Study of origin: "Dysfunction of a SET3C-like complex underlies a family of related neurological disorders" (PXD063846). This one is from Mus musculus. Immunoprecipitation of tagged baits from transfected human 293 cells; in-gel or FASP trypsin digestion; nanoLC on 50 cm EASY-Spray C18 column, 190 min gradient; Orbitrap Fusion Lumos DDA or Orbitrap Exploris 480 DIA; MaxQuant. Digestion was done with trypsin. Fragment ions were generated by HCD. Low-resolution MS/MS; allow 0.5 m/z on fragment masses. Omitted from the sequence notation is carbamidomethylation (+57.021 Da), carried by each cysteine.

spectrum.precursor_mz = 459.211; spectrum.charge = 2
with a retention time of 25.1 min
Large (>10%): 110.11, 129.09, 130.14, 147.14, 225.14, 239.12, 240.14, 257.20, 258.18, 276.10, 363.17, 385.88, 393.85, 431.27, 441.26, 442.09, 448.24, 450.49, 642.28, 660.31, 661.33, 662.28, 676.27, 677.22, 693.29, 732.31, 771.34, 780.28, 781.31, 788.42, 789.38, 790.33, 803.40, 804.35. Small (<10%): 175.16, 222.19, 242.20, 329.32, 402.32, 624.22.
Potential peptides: {"HSCGLSEK": "secure, 99%"}
Elemental formula: C36H60N12O14S
Intensity explained: 42%
Bond coverage: 6 of 7
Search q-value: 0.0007
Protein's organism: Mus musculus
Ions assigned: prec-H2O++ = 450.49, y1-H2O = 129.09, y6-NH3 = 676.27, y7 = 780.28, b4 = 442.09, y1 = 147.14, b2 = 225.14, y6-NH3 isotope = 677.22, b7 = 771.34, y2 = 276.10, y7 isotope = 781.31, b6 = 642.28, y6 = 693.29, y3 = 363.17, b6-H2O = 624.22